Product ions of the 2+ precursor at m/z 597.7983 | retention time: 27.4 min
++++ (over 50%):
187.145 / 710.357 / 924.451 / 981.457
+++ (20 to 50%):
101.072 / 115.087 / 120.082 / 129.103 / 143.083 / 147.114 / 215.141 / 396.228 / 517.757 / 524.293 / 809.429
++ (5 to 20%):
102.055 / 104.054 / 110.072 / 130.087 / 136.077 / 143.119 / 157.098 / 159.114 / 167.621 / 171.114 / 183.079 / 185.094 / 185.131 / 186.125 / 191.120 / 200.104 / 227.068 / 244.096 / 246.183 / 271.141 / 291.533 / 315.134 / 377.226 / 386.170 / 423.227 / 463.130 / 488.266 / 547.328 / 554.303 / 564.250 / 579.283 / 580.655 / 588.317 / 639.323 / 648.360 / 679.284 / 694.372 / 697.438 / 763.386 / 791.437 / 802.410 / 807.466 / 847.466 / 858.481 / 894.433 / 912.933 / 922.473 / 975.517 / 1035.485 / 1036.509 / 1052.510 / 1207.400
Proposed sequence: AAQDVADFMVK
How sure: secure, 99%
Competing matches: none
Precursor mass error: +5.8 ppm
Intensity explained: 45%
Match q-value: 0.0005
Source protein: Redox-sensing transcriptional repressor Rex (rex, A0A1M6L7M0)
Protein positions: 157-167
Residues whose order the peaks leave open: none
Marked peaks:
147.11 → y(1)
246.18 → y(2)
377.23 → y(3)
524.29 → y(4)
639.32 → y(5)
710.36 → y(6)
809.43 → y(7)
924.45 → y(8)
1052.51 → y(9)
143.08 → b(2)
271.14 → b(3)
386.17 → b(4)
129.10 → y(1)-18
130.09 → y(1)-17
1035.49 → y(9)-17
517.76 → y(9)-18^2+
115.09 → a(2)
315.13 → AQD internal
101.07 → immonium Q
104.05 → immonium M
120.08 → immonium F

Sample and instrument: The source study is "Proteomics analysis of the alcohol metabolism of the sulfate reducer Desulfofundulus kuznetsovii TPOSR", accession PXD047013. Species: Desulfofundulus sp. TPOSR. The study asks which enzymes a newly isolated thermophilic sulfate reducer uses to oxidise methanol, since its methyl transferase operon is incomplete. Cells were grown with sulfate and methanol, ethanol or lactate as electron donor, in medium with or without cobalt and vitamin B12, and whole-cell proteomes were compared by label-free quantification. Recorded for this sample: strain: TPOSR (DSM 110707); genome: GCF_011393055.1; material: cells; treatment: methanol (20 mM) as electron donor; time: mid-exponential phase. Protein digestion was performed with trypsin. These are HCD spectra acquired on Orbitrap Exploris 480.